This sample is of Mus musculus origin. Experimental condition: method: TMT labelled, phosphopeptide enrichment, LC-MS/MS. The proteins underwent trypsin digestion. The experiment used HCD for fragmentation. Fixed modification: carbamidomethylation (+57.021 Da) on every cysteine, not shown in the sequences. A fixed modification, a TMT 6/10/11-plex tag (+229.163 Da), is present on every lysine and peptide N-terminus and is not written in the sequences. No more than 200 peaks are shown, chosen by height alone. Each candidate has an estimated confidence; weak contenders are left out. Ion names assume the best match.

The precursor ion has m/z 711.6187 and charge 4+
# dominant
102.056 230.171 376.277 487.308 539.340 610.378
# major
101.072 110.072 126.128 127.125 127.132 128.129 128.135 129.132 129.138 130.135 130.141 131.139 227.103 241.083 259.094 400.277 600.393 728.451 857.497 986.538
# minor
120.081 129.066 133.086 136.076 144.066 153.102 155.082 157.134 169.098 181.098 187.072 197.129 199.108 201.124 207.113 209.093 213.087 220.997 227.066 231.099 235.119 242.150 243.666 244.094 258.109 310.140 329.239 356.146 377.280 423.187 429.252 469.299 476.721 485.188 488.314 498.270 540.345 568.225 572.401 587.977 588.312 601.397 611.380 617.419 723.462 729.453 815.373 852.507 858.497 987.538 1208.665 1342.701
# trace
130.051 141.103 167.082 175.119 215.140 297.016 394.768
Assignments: 376.277 y1; 539.340 y2; 610.378 y3; 723.462 y4; 852.507 y5; 329.239 b1; 400.277 b2; 487.308 b3; 600.393 b4; 728.451 b5; 857.497 b6; 986.538 b7; 1342.701 b10; 469.299 b3-18; 572.401 a4; 199.108 PE-28 internal; 201.124 SL internal; 209.093 PE-18 internal; 227.103 PE internal; 231.099 EE-28 internal; 241.083 EE-18 internal; 242.150 LQ internal; 244.094 QD internal; 258.109 QE internal; 259.094 EE internal; 356.146 PEE internal; 485.188 PEEE internal; 101.072 Q immonium; 102.056 E immonium; 136.076 Y immonium; 230.171 tag ion; 126.128 reporter; 127.125 reporter; 127.132 reporter; 128.129 reporter; 128.135 reporter; 129.132 reporter; 129.138 reporter; 130.135 reporter; 130.141 reporter; 131.139 reporter; 377.280 y1 isotope; 488.314 b3 isotope; 540.345 y2 isotope; 601.397 b4 isotope; 611.380 y3 isotope; 729.453 b5 isotope; 858.497 b6 isotope; 987.538 b7 isotope
Likeliest peptide: VASLQEELQDIT(ph)PEEEIAYK (almost certain, 99%)
Modified residues: phosphorylation on T12
Theoretical neutral mass: 2842.4295 Da
Explained intensity: 83%
Bonds covered: 13 of 19
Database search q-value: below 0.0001
Order not fixed by the main ion series: L8-D10, I11-E15